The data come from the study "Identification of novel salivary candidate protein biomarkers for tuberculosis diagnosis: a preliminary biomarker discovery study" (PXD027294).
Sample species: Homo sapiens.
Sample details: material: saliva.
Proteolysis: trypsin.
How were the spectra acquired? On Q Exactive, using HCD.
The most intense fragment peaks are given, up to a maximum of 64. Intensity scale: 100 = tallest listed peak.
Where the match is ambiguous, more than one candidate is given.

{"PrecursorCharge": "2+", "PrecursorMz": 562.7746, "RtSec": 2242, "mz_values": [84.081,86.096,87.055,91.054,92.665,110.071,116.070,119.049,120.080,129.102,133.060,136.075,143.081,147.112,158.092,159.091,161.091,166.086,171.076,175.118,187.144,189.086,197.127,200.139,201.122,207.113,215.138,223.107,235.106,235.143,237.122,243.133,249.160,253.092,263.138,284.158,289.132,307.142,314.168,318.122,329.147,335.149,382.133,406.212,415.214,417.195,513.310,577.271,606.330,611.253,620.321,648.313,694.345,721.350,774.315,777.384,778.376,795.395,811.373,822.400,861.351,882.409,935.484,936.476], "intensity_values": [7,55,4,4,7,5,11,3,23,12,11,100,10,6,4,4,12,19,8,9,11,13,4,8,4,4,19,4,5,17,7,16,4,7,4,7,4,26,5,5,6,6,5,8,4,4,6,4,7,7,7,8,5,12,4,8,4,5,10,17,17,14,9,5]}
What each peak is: 175.118 [y1], 335.149 [y2], 577.271 [y4], 648.313 [y5], 811.373 [y6], 882.409 [y7], 243.133 [b2], 314.168 [b3], 158.092 [y1-NH3], 318.122 [y2-NH3], 215.138 [a2], 86.096 [imm L/I], 136.075 [imm Y]
Candidate: LEAYAELC[Carbamidomethyl]R 0.99
Mods: carbamidomethylation on C8
Elemental formula: C48H77N13O16S
Calculated mass: 1123.5332 Da
Error: +1.3 ppm
Bond coverage: 6 of 8
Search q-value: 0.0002
Observed mass: 1123.535 Da
Peptide ends: one end was not made by the enzyme
Order not fixed by the main ion series: L1-E2, E6-L7